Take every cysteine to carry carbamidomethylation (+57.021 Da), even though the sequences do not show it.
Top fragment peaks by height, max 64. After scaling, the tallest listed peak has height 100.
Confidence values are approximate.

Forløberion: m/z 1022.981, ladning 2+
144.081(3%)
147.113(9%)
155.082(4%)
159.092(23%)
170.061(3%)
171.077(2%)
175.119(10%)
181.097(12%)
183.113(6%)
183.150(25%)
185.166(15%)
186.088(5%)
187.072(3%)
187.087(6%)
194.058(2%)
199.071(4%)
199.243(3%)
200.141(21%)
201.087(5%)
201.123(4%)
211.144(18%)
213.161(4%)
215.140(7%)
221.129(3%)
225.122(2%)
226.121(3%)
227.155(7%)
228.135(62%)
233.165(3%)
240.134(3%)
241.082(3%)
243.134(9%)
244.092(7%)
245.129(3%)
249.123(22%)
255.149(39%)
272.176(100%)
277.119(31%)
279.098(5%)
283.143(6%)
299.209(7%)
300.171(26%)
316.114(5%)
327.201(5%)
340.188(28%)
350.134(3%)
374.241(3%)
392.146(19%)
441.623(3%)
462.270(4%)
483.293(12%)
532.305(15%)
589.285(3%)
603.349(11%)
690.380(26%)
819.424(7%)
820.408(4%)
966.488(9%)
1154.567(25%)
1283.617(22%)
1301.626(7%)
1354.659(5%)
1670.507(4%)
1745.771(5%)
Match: WIFEDAESTFESAGTNIK
Match confidence: 99%
Lower-ranked matches: -
Elemental formula: C92H133N21O32
Bond coverage: 11 of 17
Order not shown by the fragments: W1-I2, F3-D5, S8-T9, G14-T15, N16-I17
Fragment matches:
mz,ion
147.113,y1
159.092,immonium W
272.176,a2
300.171,b2
316.114,int(EDA)
374.241,y3
392.146,int(FED)
532.305,y5
603.349,y6
690.380,y7
819.424,y8
966.488,y9
1154.567,y11
1283.617,y12
1354.659,y13
1745.771,y16

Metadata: Sample details: organism: Bacillus sp. Cleaved with trypsin.